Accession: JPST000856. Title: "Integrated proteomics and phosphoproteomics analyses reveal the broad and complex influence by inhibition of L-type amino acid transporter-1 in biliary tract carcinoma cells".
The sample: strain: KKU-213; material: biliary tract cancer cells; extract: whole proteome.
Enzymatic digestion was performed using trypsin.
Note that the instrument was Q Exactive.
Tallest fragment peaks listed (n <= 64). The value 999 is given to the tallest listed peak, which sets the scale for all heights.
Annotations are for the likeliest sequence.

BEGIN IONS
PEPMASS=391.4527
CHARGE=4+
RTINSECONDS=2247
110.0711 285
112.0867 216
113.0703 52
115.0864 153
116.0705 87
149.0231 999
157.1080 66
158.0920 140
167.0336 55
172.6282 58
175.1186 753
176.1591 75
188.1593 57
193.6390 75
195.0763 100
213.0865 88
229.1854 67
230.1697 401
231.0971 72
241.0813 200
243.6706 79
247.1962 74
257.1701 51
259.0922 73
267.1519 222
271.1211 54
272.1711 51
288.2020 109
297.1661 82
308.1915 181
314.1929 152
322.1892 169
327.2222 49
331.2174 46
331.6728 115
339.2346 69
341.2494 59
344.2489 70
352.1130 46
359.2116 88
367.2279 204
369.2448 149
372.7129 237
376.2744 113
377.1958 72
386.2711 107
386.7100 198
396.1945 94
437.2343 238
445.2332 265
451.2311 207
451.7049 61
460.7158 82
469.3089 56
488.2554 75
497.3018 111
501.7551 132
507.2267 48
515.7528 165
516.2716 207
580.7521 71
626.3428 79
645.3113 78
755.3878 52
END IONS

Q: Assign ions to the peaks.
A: 175.1186 is y(1), 331.2174 is y(2), 267.1519 is y(4)++, 331.6728 is y(5)++, 396.1945 is y(6)++, 460.7158 is y(7)++, 386.2711 is b(1), 193.6390 is b(1)++, 322.1892 is b(3)++, 386.7100 is b(4)++, 451.2311 is b(5)++, 515.7528 is b(6)++, 157.1080 is y(1)-H2O, 158.0920 is y(1)-NH3, 314.1929 is y(2)-NH3, 445.2332 is y(3)-NH3, 516.2716 is y(4)-NH3, 645.3113 is y(5)-NH3, 580.7521 is y(9)-NH3++, 497.3018 is b(2)-NH3, 626.3428 is b(3)-NH3, 755.3878 is b(4)-NH3, 112.0867 is R-NH3 immonium, 230.1697 is intact tag

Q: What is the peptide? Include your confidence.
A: [+229.1629]-RQEEEEAMRR
P(correct): 99%

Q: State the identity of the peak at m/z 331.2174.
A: m/z 331.2174 is identified as y(2), representing the last 2 residues (RR), charge 1+.

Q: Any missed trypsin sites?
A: Yes: after R1 and R9 (2 in all).

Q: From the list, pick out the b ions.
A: b1, b3, b4, b5 and b6.